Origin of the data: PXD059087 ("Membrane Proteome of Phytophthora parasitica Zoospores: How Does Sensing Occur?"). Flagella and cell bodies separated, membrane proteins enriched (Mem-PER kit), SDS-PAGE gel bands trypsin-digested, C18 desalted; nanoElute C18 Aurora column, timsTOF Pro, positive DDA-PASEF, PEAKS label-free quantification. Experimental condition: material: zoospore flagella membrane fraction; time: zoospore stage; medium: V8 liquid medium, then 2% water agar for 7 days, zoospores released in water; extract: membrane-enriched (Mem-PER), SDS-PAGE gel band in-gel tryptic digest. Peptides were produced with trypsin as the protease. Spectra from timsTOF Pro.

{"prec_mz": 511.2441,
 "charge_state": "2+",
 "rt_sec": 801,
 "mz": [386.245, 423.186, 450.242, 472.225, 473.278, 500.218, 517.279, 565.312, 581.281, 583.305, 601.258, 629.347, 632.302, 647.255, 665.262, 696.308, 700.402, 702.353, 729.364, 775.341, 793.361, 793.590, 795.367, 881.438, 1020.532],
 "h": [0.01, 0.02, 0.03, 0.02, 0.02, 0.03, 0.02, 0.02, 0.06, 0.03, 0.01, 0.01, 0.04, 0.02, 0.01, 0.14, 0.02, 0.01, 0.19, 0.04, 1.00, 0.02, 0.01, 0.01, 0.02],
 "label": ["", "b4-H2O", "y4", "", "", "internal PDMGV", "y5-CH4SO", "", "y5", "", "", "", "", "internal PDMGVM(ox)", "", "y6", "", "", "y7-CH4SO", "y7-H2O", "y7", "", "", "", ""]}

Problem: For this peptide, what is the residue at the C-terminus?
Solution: K, lysine.

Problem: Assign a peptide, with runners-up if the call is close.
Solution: EVPDMGVM(ox)K
Estimated confidence: probable, 90%

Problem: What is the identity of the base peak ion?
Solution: The peak at m/z 793.361 is assigned to y7, which represents the last 7 residues (PDMGVMK), charge 1+.

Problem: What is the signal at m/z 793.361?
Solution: You are looking at y7 at m/z 793.361, which corresponds to the last 7 residues (PDMGVMK), charge 1+.

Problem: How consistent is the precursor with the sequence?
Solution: Referenced to the computed m/z of 511.2383, the error is +11.4 ppm.

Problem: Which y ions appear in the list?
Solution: y4, y5, y6 and y7.